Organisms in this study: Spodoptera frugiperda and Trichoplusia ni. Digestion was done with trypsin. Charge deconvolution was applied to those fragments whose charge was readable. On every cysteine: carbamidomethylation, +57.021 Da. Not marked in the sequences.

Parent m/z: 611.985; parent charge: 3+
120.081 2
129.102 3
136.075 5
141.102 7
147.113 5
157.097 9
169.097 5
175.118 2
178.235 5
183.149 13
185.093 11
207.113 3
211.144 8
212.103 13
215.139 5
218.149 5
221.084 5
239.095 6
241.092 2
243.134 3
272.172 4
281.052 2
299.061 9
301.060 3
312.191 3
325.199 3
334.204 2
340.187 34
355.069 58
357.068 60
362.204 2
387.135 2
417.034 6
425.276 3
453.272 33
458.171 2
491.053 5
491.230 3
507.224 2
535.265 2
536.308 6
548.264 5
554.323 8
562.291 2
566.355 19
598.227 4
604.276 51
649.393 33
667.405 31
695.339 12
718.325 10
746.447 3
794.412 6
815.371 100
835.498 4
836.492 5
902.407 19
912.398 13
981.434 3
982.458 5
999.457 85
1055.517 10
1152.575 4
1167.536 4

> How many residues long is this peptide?
Residues: 17.

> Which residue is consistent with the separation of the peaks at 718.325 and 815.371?
Observed 97.046, residue mass 97.053, matched to proline (P).

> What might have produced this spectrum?
PIEIITPAPSPNPCEAK
Match confidence: high, 99%

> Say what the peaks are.
y(1)-H2O = 129.10, internal-PA-CO = 141.10, y(1) = 147.11, internal-PS-CO = 157.10, internal-PA = 169.10, a(2) = 183.15, internal-PS = 185.09, b(2) = 211.14, internal-PN = 212.10, internal-IT = 215.14, y(2) = 218.15, internal-IE = 243.13, a(3) = 312.19, b(3) = 340.19, internal-PCE = 387.14, a(4) = 425.28, b(4) = 453.27, internal-PCEA = 458.17, y(9)-H2O++ = 491.23, y(4) = 507.22, b(5) = 566.36, internal-PNPCE = 598.23, y(5) = 604.28, b(6)-H2O = 649.39, b(6) = 667.41, y(6) = 718.33, b(7)-H2O = 746.45, y(7) = 815.37, b(8) = 835.50, y(8) = 902.41, y(9) = 999.46

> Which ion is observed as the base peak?
Ion y(7) is the peak at m/z 815.371: the last 7 residues (PNPCEAK), charge 1+.

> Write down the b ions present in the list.
b2, b3, b4, b5, b6 and b8.